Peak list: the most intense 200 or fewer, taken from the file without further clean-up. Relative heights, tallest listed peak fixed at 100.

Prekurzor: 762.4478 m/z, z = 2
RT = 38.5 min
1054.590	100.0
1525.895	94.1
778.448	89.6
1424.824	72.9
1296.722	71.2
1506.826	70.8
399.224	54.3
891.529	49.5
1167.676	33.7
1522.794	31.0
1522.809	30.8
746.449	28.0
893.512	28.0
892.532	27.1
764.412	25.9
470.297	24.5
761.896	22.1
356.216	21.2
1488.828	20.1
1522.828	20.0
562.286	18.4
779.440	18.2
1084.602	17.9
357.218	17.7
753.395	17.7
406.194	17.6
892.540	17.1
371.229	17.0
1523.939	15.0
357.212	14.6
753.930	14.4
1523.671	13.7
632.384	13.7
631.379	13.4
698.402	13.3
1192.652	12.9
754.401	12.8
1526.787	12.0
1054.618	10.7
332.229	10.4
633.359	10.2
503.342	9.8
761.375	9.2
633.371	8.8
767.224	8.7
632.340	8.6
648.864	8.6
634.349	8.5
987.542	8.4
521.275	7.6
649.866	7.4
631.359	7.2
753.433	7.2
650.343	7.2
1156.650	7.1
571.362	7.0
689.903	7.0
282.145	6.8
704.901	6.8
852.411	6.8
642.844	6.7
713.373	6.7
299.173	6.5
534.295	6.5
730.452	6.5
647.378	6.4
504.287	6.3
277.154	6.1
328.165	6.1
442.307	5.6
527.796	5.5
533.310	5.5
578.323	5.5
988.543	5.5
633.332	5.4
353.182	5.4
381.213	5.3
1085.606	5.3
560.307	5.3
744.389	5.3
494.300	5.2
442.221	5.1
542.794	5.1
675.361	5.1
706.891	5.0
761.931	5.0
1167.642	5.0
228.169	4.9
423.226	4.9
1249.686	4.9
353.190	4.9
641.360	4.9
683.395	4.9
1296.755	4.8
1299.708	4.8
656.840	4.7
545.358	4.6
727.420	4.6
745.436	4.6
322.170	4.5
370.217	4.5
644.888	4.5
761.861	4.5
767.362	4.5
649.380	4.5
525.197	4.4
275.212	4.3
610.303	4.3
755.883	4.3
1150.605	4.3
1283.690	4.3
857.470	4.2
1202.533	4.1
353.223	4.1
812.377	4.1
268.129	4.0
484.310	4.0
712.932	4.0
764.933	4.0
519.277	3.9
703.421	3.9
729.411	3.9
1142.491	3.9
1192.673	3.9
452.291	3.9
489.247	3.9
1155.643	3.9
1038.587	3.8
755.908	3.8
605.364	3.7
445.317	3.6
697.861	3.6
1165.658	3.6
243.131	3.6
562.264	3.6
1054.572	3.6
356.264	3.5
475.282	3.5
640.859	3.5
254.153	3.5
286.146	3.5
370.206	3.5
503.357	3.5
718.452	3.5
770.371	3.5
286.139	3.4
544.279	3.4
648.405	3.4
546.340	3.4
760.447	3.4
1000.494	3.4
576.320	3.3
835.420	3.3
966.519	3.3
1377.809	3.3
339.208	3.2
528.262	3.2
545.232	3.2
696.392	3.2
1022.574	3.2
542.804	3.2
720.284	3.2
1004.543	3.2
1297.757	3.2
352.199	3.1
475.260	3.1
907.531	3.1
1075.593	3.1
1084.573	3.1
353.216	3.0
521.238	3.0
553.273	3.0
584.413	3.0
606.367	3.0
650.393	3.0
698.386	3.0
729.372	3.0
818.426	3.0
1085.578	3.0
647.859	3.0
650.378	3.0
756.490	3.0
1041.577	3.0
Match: VKELYIFEGLGKK (prob. 99%)
Modifications: none
Chemical formula: C73H118N16O19
Monoisotopic mass: 1522.8759 Da
Intensity explained: 40%
Source protein: Large ribosomal subunit assembly factor BipA (typA, A0A3M7TIZ1)
Protein positions: 248-260
Taxon: Chryseobacterium nematophagum
Neutral mass: 1522.881 Da
Order not shown by the fragments: none
Assigned peaks:
275.212,y2
332.229,y3
445.317,y4
631.379,y6
778.448,y7
891.529,y8
1054.590,y9
527.796,y9²⁺
1167.676,y10
1296.722,y11
648.864,y11²⁺
1424.824,y12
228.169,b2
357.212,b3
470.297,b4
633.359,b5
746.449,b6
893.512,b7
1022.574,b8
1192.652,b10
1249.686,b11
760.447,y7-H2O
381.213,y7-NH3²⁺
519.277,y9-NH3²⁺
339.208,b3-H2O
452.291,b4-H2O
729.411,b6-NH3
1004.543,b8-H2O
605.364,a5
718.452,a6
753.433,prec-H2O²⁺
753.930,prec-NH3²⁺
277.154,int. LY
353.216,int. KEL-H2O
371.229,int. KEL
406.194,int. ELY
534.295,int. KELY
606.367,a5+i
892.532,y8+i
892.540,y8+i

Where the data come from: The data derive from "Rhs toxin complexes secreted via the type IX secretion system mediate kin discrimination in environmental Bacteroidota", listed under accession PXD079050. The sample is from Chryseobacterium nematophagum. Experimental condition: material: culture supernatant (secreted proteins); time: overnight culture; extract: TCA precipitation. Peptides were produced with trypsin as the protease. Spectrometer: timsTOF HT.